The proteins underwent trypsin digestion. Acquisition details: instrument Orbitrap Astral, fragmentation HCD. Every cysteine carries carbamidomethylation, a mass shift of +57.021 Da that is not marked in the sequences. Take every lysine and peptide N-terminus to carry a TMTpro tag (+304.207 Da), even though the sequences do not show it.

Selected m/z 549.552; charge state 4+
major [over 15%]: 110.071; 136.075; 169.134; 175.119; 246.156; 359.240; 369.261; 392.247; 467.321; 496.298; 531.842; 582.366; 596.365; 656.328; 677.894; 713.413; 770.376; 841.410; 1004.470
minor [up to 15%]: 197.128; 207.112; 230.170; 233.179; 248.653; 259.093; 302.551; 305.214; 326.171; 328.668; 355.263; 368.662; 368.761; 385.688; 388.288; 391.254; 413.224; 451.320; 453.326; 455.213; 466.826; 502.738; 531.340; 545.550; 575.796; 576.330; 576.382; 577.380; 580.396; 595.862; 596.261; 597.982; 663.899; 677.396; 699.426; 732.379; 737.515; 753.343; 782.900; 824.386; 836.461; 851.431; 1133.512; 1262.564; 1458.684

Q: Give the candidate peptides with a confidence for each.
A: KPVEEYANCHLAR
Confidence in the match: 99%

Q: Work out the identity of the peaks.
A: 110.071: imm. H | 136.075: imm. Y | 169.134: internal-PV-28 | 175.119: y1 | 197.128: internal-PV | 246.156: y2 | 248.653: y4^2 | 259.093: internal-EE | 305.214: tag ion | 326.171: internal-PVE | 328.668: y5^2 | 359.240: y3 | 369.261: b1^2 | 385.688: y6^2 | 455.213: internal-PVEE | 467.321: b3^2 | 496.298: y4 | 502.738: y8^2 | 531.842: b4^2 | 596.365: b5^2 | 656.328: y5 | 677.894: b6^2 | 713.413: b7^2 | 737.515: b1 | 753.343: y6-17 | 770.376: y6 | 824.386: y7-17 | 841.410: y7 | 1004.470: y8 | 1133.512: y9 | 1262.564: y10 | 1458.684: y12

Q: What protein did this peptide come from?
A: Serotransferrin (TF, P02787), residues 588 to 600.

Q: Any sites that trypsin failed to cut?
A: No.

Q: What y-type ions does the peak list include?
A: y1, y2, y3, y4, y5, y6, y7, y8, y9, y10 and y12.

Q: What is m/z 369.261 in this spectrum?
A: The identity of the m/z 369.261 peak is b1^2: the first residue (K), charge 2+.